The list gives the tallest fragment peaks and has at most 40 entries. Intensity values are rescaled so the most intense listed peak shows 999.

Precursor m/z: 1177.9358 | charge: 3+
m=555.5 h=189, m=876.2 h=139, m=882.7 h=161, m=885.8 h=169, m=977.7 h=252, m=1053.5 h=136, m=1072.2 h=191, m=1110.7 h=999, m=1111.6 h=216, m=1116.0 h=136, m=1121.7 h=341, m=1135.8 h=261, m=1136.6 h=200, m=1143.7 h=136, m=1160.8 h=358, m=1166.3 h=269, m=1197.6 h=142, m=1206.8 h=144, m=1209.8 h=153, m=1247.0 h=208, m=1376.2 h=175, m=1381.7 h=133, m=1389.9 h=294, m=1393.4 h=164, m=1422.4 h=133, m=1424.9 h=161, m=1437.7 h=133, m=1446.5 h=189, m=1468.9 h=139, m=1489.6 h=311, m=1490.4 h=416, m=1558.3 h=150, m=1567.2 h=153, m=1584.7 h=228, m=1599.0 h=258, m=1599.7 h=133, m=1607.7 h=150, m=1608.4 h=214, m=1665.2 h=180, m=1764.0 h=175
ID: GITGALELHLDKTNDAIADDEKNNTTLIHVN(+0.98)GK
Est. probability: 40%
Other contenders: GITGALELHLDKTNDAIADDEKN(+0.98)NTTLIHVNGK, 5%; GITGALELHLDKTNDAIADDEKNN(+0.98)TTLIHVNGK, 5%
The fragments leave the site open.
Measured neutral mass: 3530.786 Da
Peak annotations for the first candidate:
m/z 555.5: y5
m/z 882.7: y8
m/z 885.8: y16++
m/z 977.7: y18++
m/z 1072.2: b30+++
m/z 1110.7: b31+++
m/z 1121.7: y31+++
m/z 1160.8: b22++
m/z 1197.6: y22-H2O++
m/z 1206.8: y22++
m/z 1376.2: b26++
m/z 1468.9: y13
m/z 1489.6: b28++
m/z 1567.2: y28++
m/z 1607.7: b30++
m/z 1665.2: b31++

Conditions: The study covers Bathymodiolus thermophilus and Bathymodiolus azoricus. Conditions of this sample: material: gill tissue. Enzyme: trypsin. Fragment m/z values are accurate only to about 0.5.